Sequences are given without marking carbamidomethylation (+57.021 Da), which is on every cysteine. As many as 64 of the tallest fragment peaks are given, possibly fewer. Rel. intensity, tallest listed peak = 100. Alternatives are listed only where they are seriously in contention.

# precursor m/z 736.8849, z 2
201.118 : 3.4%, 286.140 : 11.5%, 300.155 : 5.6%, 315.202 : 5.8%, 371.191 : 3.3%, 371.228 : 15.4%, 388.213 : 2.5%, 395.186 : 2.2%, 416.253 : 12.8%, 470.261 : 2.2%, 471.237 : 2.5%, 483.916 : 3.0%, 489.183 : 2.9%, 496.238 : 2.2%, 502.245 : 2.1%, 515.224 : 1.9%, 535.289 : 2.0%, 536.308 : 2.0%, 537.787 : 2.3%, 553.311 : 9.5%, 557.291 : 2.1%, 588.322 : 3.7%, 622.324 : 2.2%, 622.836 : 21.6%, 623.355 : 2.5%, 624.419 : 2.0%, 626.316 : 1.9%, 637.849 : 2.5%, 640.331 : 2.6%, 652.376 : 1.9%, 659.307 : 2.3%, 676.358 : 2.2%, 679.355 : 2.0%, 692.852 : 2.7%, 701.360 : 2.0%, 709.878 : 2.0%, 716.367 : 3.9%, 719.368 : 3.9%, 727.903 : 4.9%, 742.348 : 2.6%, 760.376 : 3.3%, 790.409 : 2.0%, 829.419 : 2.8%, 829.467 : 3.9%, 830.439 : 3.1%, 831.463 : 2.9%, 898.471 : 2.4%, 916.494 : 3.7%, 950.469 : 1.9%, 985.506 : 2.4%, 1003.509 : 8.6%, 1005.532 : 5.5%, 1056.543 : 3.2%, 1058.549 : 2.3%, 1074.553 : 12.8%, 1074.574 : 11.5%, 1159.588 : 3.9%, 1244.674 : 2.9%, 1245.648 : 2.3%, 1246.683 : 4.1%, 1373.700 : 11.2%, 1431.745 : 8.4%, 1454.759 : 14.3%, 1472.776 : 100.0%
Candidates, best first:
- VEGIASSLYHTPAK [90%]
PTMs: none | Molecular formula: C66H105N17O21 | Error: -8.0 ppm | From protein: dTDP-4-dehydrorhamnose reductase (Fjoh_0332, A5FN47) | Residues: 236-249
Ion assignments:
201.118 : 3.4% "unassigned", 286.140 : 11.5% "b3", 300.155 : 5.6% "internal-EGI", 315.202 : 5.8% "y3", 371.191 : 3.3% "internal-EGIA", 371.228 : 15.4% "unassigned", 388.213 : 2.5% "unassigned", 395.186 : 2.2% "unassigned", 416.253 : 12.8% "y4", 470.261 : 2.2% "b5", 471.237 : 2.5% "unassigned", 483.916 : 3.0% "unassigned", 489.183 : 2.9% "unassigned", 496.238 : 2.2% "unassigned", 502.245 : 2.1% "unassigned", 515.224 : 1.9% "unassigned", 535.289 : 2.0% "y5-H2O", 536.308 : 2.0% "unassigned", 537.787 : 2.3% "y10++", 553.311 : 9.5% "y5", 557.291 : 2.1% "b6", 588.322 : 3.7% "unassigned", 622.324 : 2.2% "unassigned", 622.836 : 21.6% "y12++", 623.355 : 2.5% "unassigned", 624.419 : 2.0% "unassigned", 626.316 : 1.9% "b7-H2O", 637.849 : 2.5% "unassigned", 640.331 : 2.6% "unassigned", 652.376 : 1.9% "unassigned", 659.307 : 2.3% "unassigned", 676.358 : 2.2% "unassigned", 679.355 : 2.0% "unassigned", 692.852 : 2.7% "unassigned", 701.360 : 2.0% "unassigned", 709.878 : 2.0% "unassigned", 716.367 : 3.9% "y6", 719.368 : 3.9% "unassigned", 727.903 : 4.9% "unassigned", 742.348 : 2.6% "unassigned", 760.376 : 3.3% "unassigned", 790.409 : 2.0% "unassigned", 829.419 : 2.8% "unassigned", 829.467 : 3.9% "y7", 830.439 : 3.1% "unassigned", 831.463 : 2.9% "unassigned", 898.471 : 2.4% "y8-H2O", 916.494 : 3.7% "y8", 950.469 : 1.9% "unassigned", 985.506 : 2.4% "y9-H2O", 1003.509 : 8.6% "y9", 1005.532 : 5.5% "unassigned", 1056.543 : 3.2% "y10-H2O", 1058.549 : 2.3% "unassigned", 1074.553 : 12.8% "y10", 1074.574 : 11.5% "unassigned", 1159.588 : 3.9% "unassigned", 1244.674 : 2.9% "y12", 1245.648 : 2.3% "unassigned", 1246.683 : 4.1% "unassigned", 1373.700 : 11.2% "y13", 1431.745 : 8.4% "unassigned", 1454.759 : 14.3% "unassigned", 1472.776 : 100.0% "prec"

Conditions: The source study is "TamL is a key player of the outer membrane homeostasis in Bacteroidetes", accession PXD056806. The sample is from Flavobacterium johnsoniae. Recorded for this sample: medium: CYE medium. Protease for the digest: trypsin. Spectrometer: timsTOF Pro.